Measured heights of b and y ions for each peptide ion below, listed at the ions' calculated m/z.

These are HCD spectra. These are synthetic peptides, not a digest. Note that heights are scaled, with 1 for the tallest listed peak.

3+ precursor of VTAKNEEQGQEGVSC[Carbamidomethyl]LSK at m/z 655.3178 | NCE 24
peak 147.11 0.051 "y1"
peak 201.12 0.334 "b2"
peak 234.14 0.153 "y2"
peak 272.16 0.008 "b3"
peak 297.65 0.010 "y5^2+"
peak 322.17 0.007 "b6^2+"
peak 347.18 0.017 "y6^2+"
peak 347.23 0.057 "y3"
peak 375.69 0.008 "y7^2+"
peak 386.70 0.056 "b7^2+"
peak 400.26 0.032 "b4"
peak 440.22 0.039 "y8^2+"
peak 450.72 0.202 "b8^2+"
peak 479.24 0.156 "b9^2+"
peak 504.24 0.084 "y9^2+"
peak 507.26 0.119 "y4"
peak 514.30 0.033 "b5"
peak 532.76 0.083 "y10^2+"
peak 543.26 0.307 "b10^2+"
peak 594.29 0.602 "y5"
peak 596.78 0.080 "y11^2+"
peak 607.79 0.364 "b11^2+"
peak 636.30 0.160 "b12^2+"
peak 643.34 0.093 "b6"
peak 661.31 0.007 "y12^2+"
peak 685.83 0.060 "b13^2+"
peak 693.36 0.181 "y6"
peak 729.35 0.024 "b14^2+"
peak 750.38 1.000 "y7"
peak 772.38 0.238 "b7"
peak 782.85 0.010 "y14^2+"
peak 809.36 0.009 "b15^2+"
peak 846.90 0.051 "y15^2+"
peak 865.90 0.044 "b16^2+"
peak 879.42 0.676 "y8"
peak 882.42 0.379 "y16^2+"
peak 900.44 0.190 "b8"
peak 909.42 0.008 "b17^2+"
peak 932.94 0.181 "y17^2+"
peak 957.46 0.119 "b9"
peak 1007.48 0.074 "y9"
peak 1064.50 0.178 "y10"
peak 1085.52 0.061 "b10"
peak 1192.56 0.016 "y11"
peak 1214.56 0.010 "b11"
peak 1271.59 0.013 "b12"

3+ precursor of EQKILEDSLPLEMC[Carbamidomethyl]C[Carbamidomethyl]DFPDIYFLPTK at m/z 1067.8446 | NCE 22
peak 147.11 0.031 "y1"
peak 248.16 0.025 "y2"
peak 258.11 0.022 "b2"
peak 345.21 1.000 "y3"
peak 386.20 0.019 "b3"
peak 458.30 0.255 "y4"
peak 472.24 0.011 "b8^2+"
peak 499.29 0.064 "b4"
peak 528.78 0.015 "b9^2+"
peak 547.30 0.102 "y9^2+"
peak 577.31 0.033 "b10^2+"
peak 605.37 0.133 "y5"
peak 612.37 0.069 "b5"
peak 620.83 0.059 "y10^2+"
peak 633.85 0.024 "b11^2+"
peak 698.37 0.118 "b12^2+"
peak 741.41 0.058 "b6"
peak 758.36 0.042 "y12^2+"
peak 763.89 0.046 "b13^2+"
peak 768.43 0.184 "y6"
peak 838.38 0.139 "y13^2+"
peak 843.91 0.041 "b14^2+"
peak 856.44 0.059 "b7"
peak 881.51 0.036 "y7"
peak 903.90 0.090 "y14^2+"
peak 923.92 0.023 "b15^2+"
peak 943.47 0.045 "b8"
peak 968.42 0.038 "y15^2+"
peak 981.44 0.078 "b16^2+"
peak 996.54 0.031 "y8"
peak 1024.96 0.005 "y16^2+"
peak 1054.97 0.111 "b17^2+"
peak 1056.56 0.382 "b9"
peak 1073.49 0.647 "y17^2+"
peak 1093.59 0.565 "y9"
peak 1130.03 0.038 "y18^2+"
peak 1153.61 0.007 "b10"
peak 1161.01 0.016 "b19^2+"
peak 1173.55 0.009 "y19^2+"
peak 1217.55 0.028 "b20^2+"
peak 1231.06 0.014 "y20^2+"
peak 1240.66 0.119 "y10"
peak 1266.69 0.048 "b11"
peak 1295.58 0.010 "y21^2+"
peak 1299.08 0.025 "b21^2+"
peak 1352.12 0.011 "y22^2+"
peak 1355.69 0.110 "y11"
peak 1372.62 0.037 "b22^2+"
peak 1395.74 0.071 "b12"
peak 1429.16 0.063 "b23^2+"
peak 1472.71 0.007 "y24^2+"
peak 1515.72 0.102 "y12"
peak 1526.78 0.042 "b13"
peak 1675.75 0.065 "y13"
peak 1686.81 0.014 "b14"
peak 1806.79 0.034 "y14"
peak 1935.83 0.011 "y15"

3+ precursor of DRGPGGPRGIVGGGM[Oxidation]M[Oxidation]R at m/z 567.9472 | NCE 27
peak 175.12 0.290 "y1"
peak 272.14 0.440 "b2"
peak 322.15 0.078 "y2"
peak 370.16 0.225 "y7^2+"
peak 397.21 0.555 "b8^2+"
peak 425.72 0.152 "b9^2+"
peak 482.26 0.153 "b10^2+"
peak 531.79 0.303 "b11^2+"
peak 540.25 0.209 "b6"
peak 581.79 0.092 "y11^2+"
peak 583.23 0.137 "y5"
peak 588.82 0.181 "b13^2+"
peak 617.33 0.177 "b14^2+"
peak 638.82 0.100 "y13^2+"
peak 640.25 0.510 "y6"
peak 687.34 0.211 "y14^2+"
peak 690.84 0.390 "b15^2+"
peak 715.85 1.000 "y15^2+"
peak 739.32 0.241 "y7"
peak 764.36 0.260 "b16^2+"
peak 909.43 0.128 "y9"

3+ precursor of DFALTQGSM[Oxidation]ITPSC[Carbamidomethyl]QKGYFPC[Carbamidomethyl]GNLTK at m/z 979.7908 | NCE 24
peak 147.11 0.057 "y1"
peak 263.10 0.375 "b2"
peak 334.14 0.956 "b3"
peak 395.20 0.055 "y7^2+"
peak 447.22 0.236 "b4"
peak 548.27 0.270 "b5"
peak 676.33 0.105 "b6"
peak 733.35 0.081 "b7"
peak 786.87 0.079 "y13^2+"
peak 789.39 0.356 "y7"
peak 820.38 0.069 "b8"
peak 830.38 0.049 "y14^2+"
peak 878.91 1.000 "y15^2+"
peak 929.43 0.464 "y16^2+"
peak 936.46 0.135 "y8"
peak 985.98 0.153 "y17^2+"
peak 1080.50 0.078 "b10"
peak 1099.52 0.183 "y9"
peak 1103.01 0.117 "y19^2+"
peak 1123.52 0.132 "b20^2+"
peak 1131.52 0.770 "y20^2+"
peak 1156.55 0.172 "y10"
peak 1181.55 0.094 "b11"
peak 1195.55 0.324 "y21^2+"
peak 1246.07 0.758 "y22^2+"
peak 1302.62 0.182 "y23^2+"
peak 1338.13 0.044 "y24^2+"
peak 1756.81 0.056 "y15"